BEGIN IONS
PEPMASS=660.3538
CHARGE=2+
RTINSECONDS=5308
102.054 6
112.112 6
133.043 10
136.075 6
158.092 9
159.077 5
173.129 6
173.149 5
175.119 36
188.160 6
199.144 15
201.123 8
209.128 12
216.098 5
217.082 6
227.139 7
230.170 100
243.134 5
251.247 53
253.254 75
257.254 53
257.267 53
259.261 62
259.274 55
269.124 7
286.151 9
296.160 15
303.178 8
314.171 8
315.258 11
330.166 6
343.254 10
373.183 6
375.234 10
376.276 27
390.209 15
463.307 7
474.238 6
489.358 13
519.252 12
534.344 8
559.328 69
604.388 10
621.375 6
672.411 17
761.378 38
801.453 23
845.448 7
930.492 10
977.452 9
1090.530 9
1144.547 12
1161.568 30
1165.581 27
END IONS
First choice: [TMT6plex]-ITDIEESQR - firm
PTMs: a TMT 6/10/11-plex tag on the N-terminus
Molecular formula: C52[13C]4H95N14[15N]O21
Theoretical neutral mass: 1318.6931 Da
Intensity explained: 38%
Bond coverage: 7 of 8
From protein: Brain tumor protein (MGAL_10B029745, A0A8B6DBJ6)
Species: Mytilus galloprovincialis
Observed mass: 1318.693 Da
Residues the ladder does not order: T2-D3
Annotated peaks: tag ion (230.170) | b3 (559.328) | y6 (761.378) | y1 (175.119) | b5 (801.453) | b4 (672.411) | y3 (390.209) | y4 (519.252) | a1 (315.258) | b6 (930.492) | b1 (343.254) | y1-17 (158.092) | y8 (977.452) | y2-17 (286.151) | y2 (303.178) | y3-17 (373.183) | int(TDI) (330.166) | imm. E (102.054)

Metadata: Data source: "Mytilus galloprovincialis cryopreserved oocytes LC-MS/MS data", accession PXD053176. Source organism: Mytilus galloprovincialis. Recorded for this sample: material: oocytes; multiplexed conditions: seawater control, DMSO 1.5 M, ethylene glycol 1.5 M, each cryoprotectant with flash freezing or monitored slow freezing; fraction: 1. The digest was prepared with trypsin. The mass spectrometer used for acquisition was LTQ Orbitrap Elite.